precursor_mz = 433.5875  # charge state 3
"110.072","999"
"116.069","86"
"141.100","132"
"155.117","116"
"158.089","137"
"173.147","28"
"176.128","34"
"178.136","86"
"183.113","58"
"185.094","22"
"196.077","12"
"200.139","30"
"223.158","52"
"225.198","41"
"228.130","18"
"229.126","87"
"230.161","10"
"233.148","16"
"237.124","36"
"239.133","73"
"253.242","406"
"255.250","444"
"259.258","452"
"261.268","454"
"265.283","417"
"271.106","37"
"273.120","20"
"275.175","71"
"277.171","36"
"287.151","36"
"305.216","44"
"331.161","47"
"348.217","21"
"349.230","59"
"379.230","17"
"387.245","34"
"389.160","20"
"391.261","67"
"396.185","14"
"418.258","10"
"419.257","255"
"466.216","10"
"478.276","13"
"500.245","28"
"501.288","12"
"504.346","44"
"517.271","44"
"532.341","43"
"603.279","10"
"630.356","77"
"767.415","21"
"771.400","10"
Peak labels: y4 at 517.27, y5 +L at 630.36, y6 +H at 767.42, b1 +(tmtpro)-N at 419.26, b2 +I at 532.34, y2-NH3 at 273.12, y4-NH3 at 500.25, a1 at 391.26, a2 at 504.35, int. IHLN at 478.28, immonium H at 110.07, intact tag at 305.22
Assignment: (tmtpro)-NIHLNLDR, very high, 98%
Modifications: a TMTpro tag on the N-terminus | Mass error: -1.6 ppm | Explained intensity: 31% | Precursor neutral mass: 1297.741 Da

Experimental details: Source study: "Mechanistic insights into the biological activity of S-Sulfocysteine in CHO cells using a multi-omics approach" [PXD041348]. The sample was prepared from Cricetulus griseus. Experimental condition: run type: fraction series; strain: CHO-K1 GS; material: cells; extract: tryptic peptides, high pH reversed-phase fraction; fraction: fraction 3. Protease for the digest: trypsin. Acquisition was done on timsTOF Pro.